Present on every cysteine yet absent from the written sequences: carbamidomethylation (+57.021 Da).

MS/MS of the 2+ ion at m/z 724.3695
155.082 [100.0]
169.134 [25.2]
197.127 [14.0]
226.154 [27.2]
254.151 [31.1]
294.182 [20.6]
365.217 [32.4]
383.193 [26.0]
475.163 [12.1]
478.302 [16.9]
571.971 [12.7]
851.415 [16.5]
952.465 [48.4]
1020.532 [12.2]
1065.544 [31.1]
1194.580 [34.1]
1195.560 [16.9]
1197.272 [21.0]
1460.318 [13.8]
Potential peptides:
* GPVELTEEDIAFK: 99%
Chemical formula: C65H102N14O23
Error: +0.2 ppm
Order taken from the database: G1-P2, E7-D9, F12-K13
Explained peaks:
155.082 [100.0] b2
169.134 [25.2] internal PV-CO
197.127 [14.0] internal PV
226.154 [27.2] a3
254.151 [31.1] b3
294.182 [20.6] y2
365.217 [32.4] y3
383.193 [26.0] b4
475.163 [12.1] ?
478.302 [16.9] y4
571.971 [12.7] ?
851.415 [16.5] y7
952.465 [48.4] y8
1020.532 [12.2] ?
1065.544 [31.1] y9
1194.580 [34.1] y10
1195.560 [16.9] ?
1197.272 [21.0] ?
1460.318 [13.8] ?

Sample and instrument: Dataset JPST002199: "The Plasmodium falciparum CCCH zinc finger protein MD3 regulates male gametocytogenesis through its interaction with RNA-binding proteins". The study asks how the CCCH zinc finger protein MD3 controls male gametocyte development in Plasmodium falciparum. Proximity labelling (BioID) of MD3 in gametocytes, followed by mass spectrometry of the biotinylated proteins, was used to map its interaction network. The sample: organism: Plasmodium falciparum. The sample was digested using trypsin. The experiment used HCD for fragmentation.